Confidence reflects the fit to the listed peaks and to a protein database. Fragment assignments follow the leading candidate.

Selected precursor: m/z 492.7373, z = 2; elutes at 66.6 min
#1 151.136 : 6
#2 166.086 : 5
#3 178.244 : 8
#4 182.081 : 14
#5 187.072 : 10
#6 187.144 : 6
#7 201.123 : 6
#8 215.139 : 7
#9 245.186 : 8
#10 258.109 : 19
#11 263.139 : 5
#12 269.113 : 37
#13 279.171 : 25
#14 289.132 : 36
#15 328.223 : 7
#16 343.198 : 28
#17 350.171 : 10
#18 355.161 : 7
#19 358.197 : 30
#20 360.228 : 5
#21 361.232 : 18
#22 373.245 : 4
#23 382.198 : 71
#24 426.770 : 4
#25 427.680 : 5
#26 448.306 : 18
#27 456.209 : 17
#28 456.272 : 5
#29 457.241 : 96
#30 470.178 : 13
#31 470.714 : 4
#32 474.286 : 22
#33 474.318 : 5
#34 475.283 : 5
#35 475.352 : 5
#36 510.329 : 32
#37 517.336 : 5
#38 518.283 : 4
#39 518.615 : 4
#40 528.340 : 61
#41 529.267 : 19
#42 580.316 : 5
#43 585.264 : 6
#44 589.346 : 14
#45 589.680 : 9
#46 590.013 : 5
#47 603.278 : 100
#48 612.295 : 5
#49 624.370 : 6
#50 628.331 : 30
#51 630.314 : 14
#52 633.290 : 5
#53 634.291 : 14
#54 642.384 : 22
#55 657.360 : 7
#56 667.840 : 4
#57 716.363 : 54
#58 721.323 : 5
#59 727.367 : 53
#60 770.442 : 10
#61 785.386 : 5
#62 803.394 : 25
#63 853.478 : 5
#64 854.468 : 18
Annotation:
182.081	y_1
269.113	y_2
382.198	y_3
529.267	y_4
630.314	y_5
727.367	y_6
187.072	b_2
258.109	b_3
355.161	b_4
456.209	b_5
603.278	b_6
716.363	b_7
803.394	b_8
585.264	b_6-H2O
785.386	b_8-H2O
201.123	internal LS
Best candidate: GEAPTFLSY
Match confidence: 99%
Molecular formula: C46H65N9O15 | Share of listed intensity explained: 41% | Source protein: T cell receptor alpha variable 1-2 (TRAV1-2, A0A0B4J238) | Protein positions: 57-65 | Protein's organism: Homo sapiens

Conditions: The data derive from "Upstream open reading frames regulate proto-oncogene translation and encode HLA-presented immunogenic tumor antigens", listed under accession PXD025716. Species sampled: Homo sapiens. The sample: material: CD34-enriched hematopoietic progenitor cells from mobilized blood; clinical group: benign (no hematological malignancy); extract: HLA class I peptides (W6/32 immunoaffinity); method: nano-LC-MS/MS, Orbitrap Fusion Lumos, CID, positive. Protease treatment was omitted before the peptides were measured. The fragments were produced by CID.